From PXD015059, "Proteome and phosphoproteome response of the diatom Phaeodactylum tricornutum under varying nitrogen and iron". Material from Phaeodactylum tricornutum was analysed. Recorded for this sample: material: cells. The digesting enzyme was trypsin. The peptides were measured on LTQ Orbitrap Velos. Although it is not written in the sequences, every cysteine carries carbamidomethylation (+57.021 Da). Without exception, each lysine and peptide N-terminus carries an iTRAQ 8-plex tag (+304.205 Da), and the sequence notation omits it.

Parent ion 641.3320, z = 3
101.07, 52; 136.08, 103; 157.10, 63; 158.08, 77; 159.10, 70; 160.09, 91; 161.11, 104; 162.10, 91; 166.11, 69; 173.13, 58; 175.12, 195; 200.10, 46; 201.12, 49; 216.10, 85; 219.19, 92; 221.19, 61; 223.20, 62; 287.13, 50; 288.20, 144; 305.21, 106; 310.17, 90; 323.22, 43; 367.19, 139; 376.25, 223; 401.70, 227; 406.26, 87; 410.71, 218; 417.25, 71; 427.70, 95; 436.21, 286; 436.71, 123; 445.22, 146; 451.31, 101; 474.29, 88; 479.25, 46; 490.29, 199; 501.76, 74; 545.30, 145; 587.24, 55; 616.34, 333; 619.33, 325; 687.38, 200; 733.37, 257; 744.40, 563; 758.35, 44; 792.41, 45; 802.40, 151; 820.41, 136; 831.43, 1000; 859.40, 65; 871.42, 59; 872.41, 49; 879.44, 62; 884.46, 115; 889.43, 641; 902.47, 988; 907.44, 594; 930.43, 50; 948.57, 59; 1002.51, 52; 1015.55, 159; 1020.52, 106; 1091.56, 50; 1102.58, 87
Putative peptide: ANENSSIASGAAQELR [near certain, 99%]
Modifications: only the fixed ones; Share of listed intensity explained: 71%; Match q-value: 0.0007; Protein match: Proline dehydrogenase (PTTT1_LOCUS7017, A0A8J9RZQ4); Residues: 484-499
Fragment assignments: [(101.07, "Q immonium"), (173.13, "internal-SI-CO"), (175.12, "y1"), (200.10, "internal-AQ"), (201.12, "internal-SI"), (216.10, "internal-ASG"), (287.13, "internal-ASGA"), (288.20, "y2"), (305.21, "tag ion"), (376.25, "b1"), (417.25, "y3"), (490.29, "b2"), (545.30, "y4"), (616.34, "y5"), (619.33, "b3"), (687.38, "y6"), (733.37, "b4"), (744.40, "y7"), (792.41, "a5"), (802.40, "b5-H2O"), (820.41, "b5"), (831.43, "y8"), (879.44, "a6"), (884.46, "y9-H2O"), (889.43, "b6-H2O"), (902.47, "y9"), (907.44, "b6"), (1002.51, "b7-H2O"), (1015.55, "y10"), (1020.52, "b7"), (1091.56, "b8"), (1102.58, "y11")]